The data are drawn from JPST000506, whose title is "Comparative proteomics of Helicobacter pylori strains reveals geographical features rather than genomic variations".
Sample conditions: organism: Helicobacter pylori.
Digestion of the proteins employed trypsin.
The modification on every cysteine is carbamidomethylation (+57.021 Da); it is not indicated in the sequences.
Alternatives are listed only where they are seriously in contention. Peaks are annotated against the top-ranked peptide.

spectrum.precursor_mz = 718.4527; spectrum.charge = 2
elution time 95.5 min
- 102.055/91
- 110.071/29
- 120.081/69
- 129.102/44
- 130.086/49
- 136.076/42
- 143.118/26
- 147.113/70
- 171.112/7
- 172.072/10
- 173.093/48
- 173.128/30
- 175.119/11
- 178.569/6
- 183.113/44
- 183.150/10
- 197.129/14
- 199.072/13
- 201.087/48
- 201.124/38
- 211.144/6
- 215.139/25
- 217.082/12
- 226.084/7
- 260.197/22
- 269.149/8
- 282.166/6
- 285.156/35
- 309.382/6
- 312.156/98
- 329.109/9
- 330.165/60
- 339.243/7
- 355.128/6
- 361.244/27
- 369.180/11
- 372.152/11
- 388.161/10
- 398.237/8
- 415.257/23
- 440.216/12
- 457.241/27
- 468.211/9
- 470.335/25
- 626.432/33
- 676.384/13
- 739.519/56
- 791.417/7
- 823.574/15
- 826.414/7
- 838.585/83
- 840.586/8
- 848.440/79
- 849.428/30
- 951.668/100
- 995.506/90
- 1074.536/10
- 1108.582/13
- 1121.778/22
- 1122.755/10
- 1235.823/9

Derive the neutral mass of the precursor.
With 1.00728 as the proton mass, (m/z − 1.00728) × 2 = 1434.891 Da.

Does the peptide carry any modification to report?
Negative.

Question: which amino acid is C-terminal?
Lysine, K.

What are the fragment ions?
147.113 [y1] | 260.197 [y2] | 470.335 [y4] | 626.432 [y5] | 739.519 [y6] | 838.585 [y7] | 951.668 [y8] | 1121.778 [y10] | 1235.823 [y11] | 201.087 [b2] | 372.152 [b4] | 129.102 [y1-H2O] | 130.086 [y1-NH3] | 355.128 [b4-NH3] | 468.211 [b5-NH3] | 173.093 [a2] | 285.156 [int NGL] | 398.237 [int NGLL] | 102.055 [imm. E]

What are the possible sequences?
1. AENGLLVIRPLIK, 0.99
Looks chimeric with: LSEIFGDSVETLK, charge 2, m/z 719.38; its peaks: 201.124 [b2] | 330.165 [b3] | 361.244 [y3] | 676.384 [y6] | 791.417 [y7] | 848.440 [y8] | 995.506 [y9] | 1108.582 [y10]